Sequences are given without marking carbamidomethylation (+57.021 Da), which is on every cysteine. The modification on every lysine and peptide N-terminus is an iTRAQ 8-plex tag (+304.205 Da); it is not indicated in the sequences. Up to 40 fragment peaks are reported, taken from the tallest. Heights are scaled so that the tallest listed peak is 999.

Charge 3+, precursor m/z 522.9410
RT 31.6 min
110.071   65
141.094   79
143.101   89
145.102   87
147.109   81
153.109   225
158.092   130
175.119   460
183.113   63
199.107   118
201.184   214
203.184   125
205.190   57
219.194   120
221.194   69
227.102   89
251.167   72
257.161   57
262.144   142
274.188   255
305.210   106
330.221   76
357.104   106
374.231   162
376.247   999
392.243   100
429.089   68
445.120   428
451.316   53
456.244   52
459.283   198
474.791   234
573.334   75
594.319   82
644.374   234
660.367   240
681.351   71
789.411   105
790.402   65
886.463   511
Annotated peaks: y1 +R 175.119, y2 +V 274.188, y5 +GLE 573.334, y6 +S 660.367, y7 +E 789.411, y8 +P 886.463, b1 +A 376.247, b3 +M(ox)A 594.319, b4 +S 681.351, y1-17 158.092, y2-17 257.161, b2-64 459.283, int(PE-28) 199.107, int(PE) 227.102, intact tag 305.210, y7 iso1 790.402
Proposed peptides:
- AM(ox)ASPESGLEVR (secure, 99%)
PTMs: oxidation on M2
Chemical formula: C58[13C]7H111N18[15N]O23S
Calculated monoisotopic mass: 1565.8026 Da
Precursor mass error: -0.9 ppm
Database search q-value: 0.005
Neutral mass: 1565.801 Da

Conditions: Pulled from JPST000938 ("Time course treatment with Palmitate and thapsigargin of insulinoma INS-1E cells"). The sample was sourced from Rattus rattus. Recorded for this sample: material: INS-1E insulinoma cells; strain: INS-1E. The digestion used trypsin. Spectra from LTQ Orbitrap Velos, fragmentation method HCD.